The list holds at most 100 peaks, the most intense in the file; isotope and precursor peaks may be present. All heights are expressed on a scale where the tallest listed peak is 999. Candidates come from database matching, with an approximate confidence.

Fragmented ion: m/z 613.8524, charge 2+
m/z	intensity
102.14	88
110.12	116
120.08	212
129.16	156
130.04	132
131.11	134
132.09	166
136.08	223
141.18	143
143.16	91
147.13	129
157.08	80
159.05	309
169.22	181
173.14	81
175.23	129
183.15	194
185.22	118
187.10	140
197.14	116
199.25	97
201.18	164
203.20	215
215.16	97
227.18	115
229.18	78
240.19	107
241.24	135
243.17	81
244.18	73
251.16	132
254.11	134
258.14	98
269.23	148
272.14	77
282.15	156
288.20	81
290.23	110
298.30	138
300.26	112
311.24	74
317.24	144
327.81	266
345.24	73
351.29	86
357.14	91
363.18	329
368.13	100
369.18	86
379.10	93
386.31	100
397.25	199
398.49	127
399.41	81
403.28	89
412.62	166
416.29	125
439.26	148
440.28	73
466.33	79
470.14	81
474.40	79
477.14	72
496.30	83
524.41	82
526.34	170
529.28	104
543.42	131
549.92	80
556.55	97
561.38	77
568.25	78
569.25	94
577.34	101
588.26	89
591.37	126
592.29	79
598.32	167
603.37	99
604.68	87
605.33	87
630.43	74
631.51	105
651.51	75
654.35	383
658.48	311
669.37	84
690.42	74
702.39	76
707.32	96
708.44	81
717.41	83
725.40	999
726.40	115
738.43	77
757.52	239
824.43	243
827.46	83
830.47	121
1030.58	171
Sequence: (ac)-LIEQQAVISAL, probable, 85%
Modified residues: acetylation on the N-terminus
Monoisotopic mass: 1225.6918 Da
Error: -1.3 ppm
Cleavages seen: 8 of 10
Fragment matches:
725.40: b6+
654.35: b5+
824.43: b7+
203.20: y2+
526.34: b4+
132.09: y1+
269.23: b2+
241.24: a2+
251.16: b2-H2O+
726.40: b6+ isotope
290.23: y3+
403.28: y4+
272.14: y3-H2O+

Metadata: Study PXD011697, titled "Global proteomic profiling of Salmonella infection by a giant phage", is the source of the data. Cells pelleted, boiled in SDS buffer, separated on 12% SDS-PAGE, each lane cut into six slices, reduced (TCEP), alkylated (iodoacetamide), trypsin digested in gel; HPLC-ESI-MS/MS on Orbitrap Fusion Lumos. Experimental condition: organism: Salmonella enterica serovar Typhimurium; material: cells; medium: M9CA medium with glucose. The digesting enzyme was trypsin. Spectra from Orbitrap Fusion Lumos. MS2 resolution: low (0.5 m/z tolerance).